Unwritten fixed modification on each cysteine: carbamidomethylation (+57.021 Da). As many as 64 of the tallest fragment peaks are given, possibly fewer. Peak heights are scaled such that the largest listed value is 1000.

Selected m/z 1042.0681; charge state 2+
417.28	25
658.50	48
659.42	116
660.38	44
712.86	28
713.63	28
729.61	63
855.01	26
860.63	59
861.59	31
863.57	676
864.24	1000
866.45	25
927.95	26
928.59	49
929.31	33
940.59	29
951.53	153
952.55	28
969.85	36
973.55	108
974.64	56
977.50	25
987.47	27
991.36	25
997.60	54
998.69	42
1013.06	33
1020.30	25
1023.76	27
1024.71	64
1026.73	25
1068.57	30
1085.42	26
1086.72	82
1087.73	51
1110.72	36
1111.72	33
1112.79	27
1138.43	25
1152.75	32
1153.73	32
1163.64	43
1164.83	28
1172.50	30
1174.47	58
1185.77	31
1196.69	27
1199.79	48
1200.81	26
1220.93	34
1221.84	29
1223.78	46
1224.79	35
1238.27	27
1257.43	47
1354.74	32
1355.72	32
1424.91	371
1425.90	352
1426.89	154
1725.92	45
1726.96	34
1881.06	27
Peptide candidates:
#1 DLEPGFPQIILMAGLQGVGK, 0.90
Chemical formula: C95H155N23O27S
Precursor error: +1.6 ppm
Matched intensity: 42%
Cleavages seen: 8 of 19
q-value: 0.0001
Source protein: signal-recognition-particle GTPase (CHLRE_11g479750v5, A0A2K3D8M7)
Residues: 159-178
Organism: Chlamydomonas reinhardtii
Order taken from the database: D1-E3, P4-F6, P7-Q8, G14-K20
Fragment assignments:
ion	m/z
y(17)^2	863.57
y(14)	1424.91
b(6)	659.42
y(10)	973.55
y(11)	1086.72
y(8)	729.61
y(9)	860.63
y(10) 13C	974.64
b(9)	997.60
y(11) 13C	1087.73
y(12)	1199.79
y(7)	658.50
b(11)	1223.78
b(6) 13C	660.38
b(9) 13C	998.69
b(10)	1110.72
b(11) 13C	1224.79
b(12) 13C	1355.72
b(12)	1354.74
y(9) 13C	861.59
y(12) 13C	1200.81
b(8)-H2O	866.45

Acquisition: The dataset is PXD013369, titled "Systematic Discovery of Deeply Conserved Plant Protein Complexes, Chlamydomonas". Sample origin: Chlamydomonas reinhardtii. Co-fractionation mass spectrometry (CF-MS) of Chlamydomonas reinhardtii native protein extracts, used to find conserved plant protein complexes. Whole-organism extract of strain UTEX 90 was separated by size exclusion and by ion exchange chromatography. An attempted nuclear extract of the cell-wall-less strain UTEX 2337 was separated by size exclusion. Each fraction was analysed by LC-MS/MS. Proteins were digested with trypsin. The fragmentation method was CID. Fragments were measured at unit resolution, so match them within 0.5 m/z.